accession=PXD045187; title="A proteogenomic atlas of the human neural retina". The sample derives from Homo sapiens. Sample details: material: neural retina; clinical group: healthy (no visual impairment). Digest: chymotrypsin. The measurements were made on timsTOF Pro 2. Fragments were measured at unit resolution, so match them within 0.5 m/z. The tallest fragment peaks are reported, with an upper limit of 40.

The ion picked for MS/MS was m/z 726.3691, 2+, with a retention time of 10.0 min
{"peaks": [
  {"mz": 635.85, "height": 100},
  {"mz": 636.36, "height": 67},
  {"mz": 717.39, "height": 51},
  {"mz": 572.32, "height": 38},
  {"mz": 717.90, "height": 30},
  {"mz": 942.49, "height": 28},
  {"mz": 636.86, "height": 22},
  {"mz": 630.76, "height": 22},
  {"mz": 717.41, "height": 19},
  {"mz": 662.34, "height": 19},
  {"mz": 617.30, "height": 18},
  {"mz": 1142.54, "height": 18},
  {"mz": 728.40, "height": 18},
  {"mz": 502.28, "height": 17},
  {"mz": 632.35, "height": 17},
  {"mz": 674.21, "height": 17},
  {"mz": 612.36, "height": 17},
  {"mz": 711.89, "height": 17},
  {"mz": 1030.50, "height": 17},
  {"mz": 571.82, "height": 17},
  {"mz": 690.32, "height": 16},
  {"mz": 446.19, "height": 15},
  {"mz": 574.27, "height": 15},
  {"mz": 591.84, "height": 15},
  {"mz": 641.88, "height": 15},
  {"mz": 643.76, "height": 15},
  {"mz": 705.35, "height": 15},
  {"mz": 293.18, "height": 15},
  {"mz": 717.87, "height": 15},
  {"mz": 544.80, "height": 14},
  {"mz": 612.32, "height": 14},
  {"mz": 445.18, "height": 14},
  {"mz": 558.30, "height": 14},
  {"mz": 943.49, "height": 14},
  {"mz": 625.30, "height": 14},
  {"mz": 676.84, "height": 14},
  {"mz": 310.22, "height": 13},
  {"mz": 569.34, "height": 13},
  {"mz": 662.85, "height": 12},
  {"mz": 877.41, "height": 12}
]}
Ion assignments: 625.30 = y5, 662.34 = y11++, 942.49 = b8, 1142.54 = b10, 635.85 = b11++, 293.18 = y2-NH3, 310.22 = y2 or b3-H2O, 717.39 = precursor-H2O++, 943.49 = b8 isotope
Candidate sequences:
1. KQAKEIEDAEKY: 90%
Modifications: none | Monoisotopic mass: 1450.7304 Da | Precursor mass error: -4.6 ppm | Bond coverage: 5 of 11 | Protein match: S-adenosylhomocysteine hydrolase-like protein 1 (AHCYL1, O43865) | Taxon: Homo sapiens | Order not fixed by the main ion series: Q2-E7, A9-E10